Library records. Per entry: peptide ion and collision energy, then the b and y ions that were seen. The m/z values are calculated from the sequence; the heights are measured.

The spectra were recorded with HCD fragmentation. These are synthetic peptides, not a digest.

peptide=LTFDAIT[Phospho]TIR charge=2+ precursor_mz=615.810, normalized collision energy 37
175.12 ... 100 = y1
215.14 ... 83 = b2
288.20 ... 28 = y2
389.25 ... 30 = y3
570.26 ... 13 = y4
754.39 ... 15 = y6
869.41 ... 33 = y7
1016.48 ... 22 = y8

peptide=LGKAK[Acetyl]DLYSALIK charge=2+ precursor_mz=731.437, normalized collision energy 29
147.11 ... 40 = y1
260.20 ... 39 = y2
299.21 ... 25 = b3
370.24 ... 43 = b4
373.28 ... 13 = y3
444.32 ... 4 = y4
466.27 ... 3 = b8++
509.78 ... 10 = b9++
531.35 ... 17 = y5
540.35 ... 35 = b5
545.30 ... 23 = b10++
601.84 ... 21 = b11++
646.38 ... 100 = y11++
655.38 ... 21 = b6
674.90 ... 98 = y12++
694.41 ... 22 = y6
768.46 ... 17 = b7
807.50 ... 33 = y7
922.52 ... 64 = y8
931.52 ... 15 = b8
1018.56 ... 8 = b9
1089.59 ... 41 = b10
1092.63 ... 58 = y9
1163.67 ... 97 = y10
1202.68 ... 54 = b11
1315.76 ... 20 = b12

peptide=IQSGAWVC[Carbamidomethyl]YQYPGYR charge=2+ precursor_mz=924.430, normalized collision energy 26
242.15 ... 40 = b2
329.18 ... 17 = b3
457.24 ... 12 = b5
492.26 ... 76 = y4
643.32 ... 13 = b6
655.32 ... 41 = y5
742.39 ... 12 = b7
783.38 ... 20 = y6
902.42 ... 10 = b8
946.44 ... 31 = y7
1106.47 ... 100 = y8
1205.54 ... 79 = y9
1391.62 ... 56 = y10
1462.66 ... 11 = y11
1606.71 ... 63 = y13

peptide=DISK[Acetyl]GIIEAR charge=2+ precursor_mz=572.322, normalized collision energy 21
175.12 ... 4 = y1
229.12 ... 26 = b2
246.16 ... 11 = y2
316.15 ... 7 = b3
375.20 ... 20 = y3
414.75 ... 9 = y7++
458.27 ... 100 = y8++
486.26 ... 7 = b4
488.28 ... 31 = y4
514.81 ... 3 = y9++
543.28 ... 8 = b5
601.37 ... 11 = y5
656.36 ... 13 = b6
658.39 ... 78 = y6
769.45 ... 7 = b7
828.49 ... 16 = y7
898.49 ... 4 = b8
915.53 ... 53 = y8
969.53 ... 2 = b9

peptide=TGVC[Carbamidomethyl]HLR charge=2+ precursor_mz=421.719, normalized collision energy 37
159.08 ... 25 = b2
175.12 ... 68 = y1
258.14 ... 3 = b3
288.20 ... 23 = y2
293.15 ... 21 = y4++
342.68 ... 3 = y5++
371.19 ... 7 = y6++
425.26 ... 37 = y3
585.29 ... 100 = y4
684.36 ... 19 = y5
741.38 ... 23 = y6

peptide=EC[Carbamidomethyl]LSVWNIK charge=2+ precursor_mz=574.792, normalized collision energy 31
147.11 ... 11 = y1
260.20 ... 12 = y2
290.08 ... 33 = b2
374.24 ... 24 = y3
403.16 ... 3 = b3
510.27 ... 3 = y8++
560.32 ... 69 = y4
659.39 ... 32 = y5
746.42 ... 100 = y6
859.50 ... 54 = y7
1019.53 ... 2 = y8

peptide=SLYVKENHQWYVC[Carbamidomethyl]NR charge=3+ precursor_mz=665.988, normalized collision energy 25
201.12 ... 22 = b2
364.19 ... 33 = b3
449.19 ... 11 = y3
486.25 ... 11 = b8++
548.26 ... 22 = y4
550.28 ... 44 = b9++
638.79 ... 11 = y9++
643.32 ... 22 = b10++
703.31 ... 11 = y10++
711.32 ... 33 = y5
767.35 ... 56 = y11++
816.89 ... 56 = y12++
897.40 ... 44 = y6
898.42 ... 100 = y13++
971.49 ... 22 = b8

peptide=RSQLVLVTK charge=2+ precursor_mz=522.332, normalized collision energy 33
147.11 ... 55 = y1
243.15 ... 3 = b4++
248.16 ... 71 = y2
292.68 ... 14 = b5++
347.23 ... 14 = y3
349.22 ... 12 = b6++
372.20 ... 6 = b3
449.28 ... 5 = b8++
460.31 ... 8 = y4
485.28 ... 21 = b4
584.35 ... 63 = b5
697.44 ... 100 = b6
796.50 ... 82 = b7
887.56 ... 2 = y8
897.55 ... 30 = b8

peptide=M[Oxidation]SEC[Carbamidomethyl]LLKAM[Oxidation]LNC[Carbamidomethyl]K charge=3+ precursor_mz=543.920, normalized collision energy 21
235.07 ... 40 = b2
440.72 ... 40 = y7++
497.26 ... 60 = y8++
553.81 ... 60 = y9++
633.82 ... 80 = y10++
698.34 ... 100 = y11++
741.86 ... 60 = y12++

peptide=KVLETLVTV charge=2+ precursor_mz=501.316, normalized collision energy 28
118.09 ... 24 = y1
219.13 ... 100 = y2
228.17 ... 1 = b2
318.20 ... 3 = y3
341.25 ... 4 = b3
342.72 ... 2 = b6++
392.25 ... 2 = b7++
442.78 ... 13 = b8++
470.30 ... 4 = b4
571.34 ... 8 = b5
684.43 ... 34 = b6
783.50 ... 50 = b7
884.55 ... 13 = b8

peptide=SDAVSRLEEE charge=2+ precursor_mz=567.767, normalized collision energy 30
148.06 ... 31 = y1
203.07 ... 54 = b2
274.10 ... 69 = b3
277.10 ... 8 = y2
373.17 ... 7 = b4
406.15 ... 2 = y3
429.72 ... 1 = b8++
519.23 ... 1 = y4
616.30 ... 9 = b6
675.33 ... 10 = y5
729.39 ... 9 = b7
762.36 ... 100 = y6
858.43 ... 33 = b8
861.43 ... 45 = y7
932.47 ... 46 = y8
987.47 ... 17 = b9
1047.50 ... 3 = y9

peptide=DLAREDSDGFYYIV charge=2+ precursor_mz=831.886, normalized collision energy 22
229.12 ... 1 = b2
231.17 ... 41 = y2
394.23 ... 11 = y3
456.26 ... 2 = b4
553.74 ... 14 = b10++
557.30 ... 6 = y4
585.30 ... 1 = b5
635.27 ... 67 = b11++
700.33 ... 4 = b6
716.80 ... 100 = b12++
773.35 ... 32 = b13++
787.36 ... 2 = b7
902.39 ... 4 = b8
959.41 ... 3 = b9
1106.47 ... 36 = b10
1269.54 ... 64 = b11
1432.60 ... 58 = b12
1545.69 ... 2 = b13